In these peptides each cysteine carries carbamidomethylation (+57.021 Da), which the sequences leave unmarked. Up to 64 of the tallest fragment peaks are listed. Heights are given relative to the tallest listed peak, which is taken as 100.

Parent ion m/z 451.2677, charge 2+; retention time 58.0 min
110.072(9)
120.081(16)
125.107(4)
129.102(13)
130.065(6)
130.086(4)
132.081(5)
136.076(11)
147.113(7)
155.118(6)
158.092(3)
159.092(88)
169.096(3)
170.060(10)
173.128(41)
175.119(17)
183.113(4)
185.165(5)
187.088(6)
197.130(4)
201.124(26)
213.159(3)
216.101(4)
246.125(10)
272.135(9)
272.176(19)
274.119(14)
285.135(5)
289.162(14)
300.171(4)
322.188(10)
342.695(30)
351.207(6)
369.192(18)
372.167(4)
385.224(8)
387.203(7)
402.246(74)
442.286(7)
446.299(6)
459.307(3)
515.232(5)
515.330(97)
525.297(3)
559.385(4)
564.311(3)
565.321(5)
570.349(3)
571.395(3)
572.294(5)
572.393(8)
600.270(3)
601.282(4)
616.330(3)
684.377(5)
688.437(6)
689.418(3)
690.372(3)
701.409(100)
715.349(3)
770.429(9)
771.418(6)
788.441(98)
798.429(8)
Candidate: LSWILNR
Confidence in the match: secure, 99%
Not ruled out: none close
Precursor mass error: +3.0 ppm
Matched intensity: 76%
Cleavages seen: 6 of 6
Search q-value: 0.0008
Precursor neutral mass: 900.521 Da
Labelled peaks:
110.072(9) ?
120.081(16) ?
125.107(4) ?
129.102(13) ?
130.065(6) ?
130.086(4) ?
132.081(5) ?
136.076(11) ?
147.113(7) ?
155.118(6) ?
158.092(3) y1-NH3
159.092(88) immonium W
169.096(3) ?
170.060(10) ?
173.128(41) a2
175.119(17) y1
183.113(4) b2-H2O
185.165(5) ?
187.088(6) ?
197.130(4) ?
201.124(26) b2
213.159(3) ?
216.101(4) ?
246.125(10) internal SW-CO
272.135(9) y2-NH3
272.176(19) internal WI-CO
274.119(14) internal SW
285.135(5) ?
289.162(14) y2
300.171(4) internal WI
322.188(10) ?
342.695(30) y5-NH3++
351.207(6) y5++
369.192(18) b3-H2O
372.167(4) ?
385.224(8) y3-NH3
387.203(7) b3
402.246(74) y3
442.286(7) ?
446.299(6) ?
459.307(3) ?
515.232(5) ?
515.330(97) y4
525.297(3) ?
559.385(4) ?
564.311(3) ?
565.321(5) ?
570.349(3) ?
571.395(3) ?
572.294(5) ?
572.393(8) ?
600.270(3) ?
601.282(4) ?
616.330(3) ?
684.377(5) y5-NH3
688.437(6) ?
689.418(3) ?
690.372(3) ?
701.409(100) y5
715.349(3) ?
770.429(9) y6-H2O
771.418(6) y6-NH3
788.441(98) y6
798.429(8) ?

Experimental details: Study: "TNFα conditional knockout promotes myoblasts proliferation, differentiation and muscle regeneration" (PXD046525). The analysed material came from Mus musculus. Sample conditions: material: primary myoblasts; genotype: floxed control (Tnf flox); time: 2 days differentiation; extract: cytoplasmic protein fraction. Enzyme used for proteolysis: trypsin. MS instrument: Orbitrap Exploris 480 | fragmentation: HCD.